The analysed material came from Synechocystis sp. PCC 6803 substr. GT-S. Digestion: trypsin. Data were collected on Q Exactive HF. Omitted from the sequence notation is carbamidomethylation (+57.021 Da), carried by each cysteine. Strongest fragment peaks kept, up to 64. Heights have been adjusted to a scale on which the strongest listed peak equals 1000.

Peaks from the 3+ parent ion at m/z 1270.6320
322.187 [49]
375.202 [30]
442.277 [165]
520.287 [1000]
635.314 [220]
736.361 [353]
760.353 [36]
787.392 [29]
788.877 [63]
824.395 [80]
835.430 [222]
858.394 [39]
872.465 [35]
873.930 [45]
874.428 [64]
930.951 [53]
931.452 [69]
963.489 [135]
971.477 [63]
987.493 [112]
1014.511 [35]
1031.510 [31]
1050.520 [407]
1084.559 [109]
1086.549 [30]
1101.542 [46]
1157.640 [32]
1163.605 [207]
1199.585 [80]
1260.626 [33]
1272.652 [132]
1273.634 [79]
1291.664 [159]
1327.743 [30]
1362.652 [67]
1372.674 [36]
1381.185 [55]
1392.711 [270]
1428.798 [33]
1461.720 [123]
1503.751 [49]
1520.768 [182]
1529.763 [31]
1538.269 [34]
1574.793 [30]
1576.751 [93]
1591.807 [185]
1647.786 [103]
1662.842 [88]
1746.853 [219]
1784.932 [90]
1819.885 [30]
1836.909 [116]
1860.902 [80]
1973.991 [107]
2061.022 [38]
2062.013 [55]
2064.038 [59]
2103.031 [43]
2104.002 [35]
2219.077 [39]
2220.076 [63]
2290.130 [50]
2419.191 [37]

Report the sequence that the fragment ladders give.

The precursor ion at m/z 1270.6320 carries charge 3+, so its neutral mass is 3808.874 Da.

The y series goes from the C-terminus, and its starting value is water plus a proton (19.018):
y2 322.187: +303.169 = a gap, perhaps F + R
y4 520.287: +198.100 = a gap, perhaps P + T
y5 635.314: +115.027 = D
y6 736.361: +101.047 = T
y7 835.430: +99.069 = V
y8 963.489: +128.059 = Q
y9 1050.520: +87.031 = S
y10 1163.605: +113.085 = L/I
y11 1291.664: +128.059 = Q
y12 1392.711: +101.047 = T
y13 1520.768: +128.057 = Q
y14 1591.807: +71.039 = A
y15 1662.842: +71.035 = A
y17 1836.909: +174.067 = perhaps S + S
y19 2064.038: +227.129 = a gap, perhaps A + R, or L/I + N, or Q + V
Whole peptide (MH+) minus the last y ion: 1745.84 = a gap, not read here

Starting from a proton (1.007), the b series reads from the N-terminus:
b(n) 375.202: +374.195 = a gap, not read here
b(n) 858.394: +483.192 = a gap, not read here
b(n) 971.477: +113.083 = L/I
b(n) 1084.559: +113.082 = L/I
b(n) 1199.585: +115.026 = D
b(n) 1362.652: +163.067 = Y
b(n) 1461.720: +99.068 = V
b(n) 1576.751: +115.031 = D
b(n) 1647.786: +71.035 = A
b(n) 1746.853: +99.067 = V
b(n) 1860.902: +114.049 = N
b(n) 1973.991: +113.089 = L/I
b(n) 2061.022: +87.031 = S
b(n) 2219.077: +158.055 = a gap, perhaps A + S, or G + T
b(n) 2290.130: +71.053 = A

Between the cleavages of b 2061.022 and y 1662.842, by the precursor mass: 87.02 = S

Reading, N- to C-terminus: [374.195][483.192]LLDYVDAVNLSSAAQTQLSQVTD[198.100][303.169] (unresolved stretches are given as masses). L stands for leucine or isoleucine, which have the same mass.

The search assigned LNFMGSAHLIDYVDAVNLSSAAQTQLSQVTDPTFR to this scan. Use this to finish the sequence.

LNF accounts for the 374.195 gap (calc. 374.195).
MGSAH accounts for the 483.192 gap (calc. 483.190).
PT accounts for the 198.100 gap (calc. 198.100).
FR accounts for the 303.169 gap (calc. 303.170).
Calculated mass 3808.873 Da; observed 3808.874 Da.

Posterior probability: 0.99
Ion assignments: 322.187 y2 | 375.202 b3 | 520.287 y4 | 635.314 y5 | 736.361 y6 | 788.877 b14^2 | 824.395 b15^2 | 835.430 y7 | 858.394 b8 | 873.930 b16^2 | 874.428 b16^2 M+1 | 930.951 b17^2 | 931.452 b17^2 M+1 | 963.489 y8 | 971.477 b9 | 987.493 b18^2 | 1050.520 y9 | 1084.559 b10 | 1163.605 y10 | 1199.585 b11 | 1291.664 y11 | 1362.652 b12 | 1392.711 y12 | 1461.720 b13 | 1503.751 y13-17 | 1520.768 y13 | 1574.793 y14-17 | 1576.751 b14 | 1591.807 y14 | 1647.786 b15 | 1662.842 y15 | 1746.853 b16 | 1819.885 y17-17 | 1836.909 y17 | 1860.902 b17 | 1973.991 b18 | 2061.022 b19 | 2062.013 b19 M+1 | 2064.038 y19 | 2219.077 b21 | 2220.076 b21 M+1 | 2290.130 b22